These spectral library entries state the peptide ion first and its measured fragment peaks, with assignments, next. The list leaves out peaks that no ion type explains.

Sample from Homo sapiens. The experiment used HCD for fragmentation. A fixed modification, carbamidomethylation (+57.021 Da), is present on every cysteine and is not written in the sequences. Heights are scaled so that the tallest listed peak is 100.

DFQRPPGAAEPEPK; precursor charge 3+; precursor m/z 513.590
<peaks>
[120.081, 28] (F immonium)
[129.102, 18] (y1-18)
[147.113, 11] (y1)
[226.154, 17] (y2-18)
[227.102, 8] (EP internal)
[235.107, 100] (a2)
[244.165, 91] (y2)
[263.103, 9] (b2)
[285.167, 8] (QR internal)
[355.196, 5] (y3-18)
[470.261, 38] (y4)
[496.759, 4] (y10^2)
[547.264, 8] (b4)
[574.806, 36] (y11^2)
[581.294, 4] (y5-18)
[630.323, 24] (y12-17^2)
[638.837, 52] (y12^2)
[670.338, 11] (y6)
[798.397, 9] (b7)
[992.505, 13] (y10)
</peaks>
Confidence: very high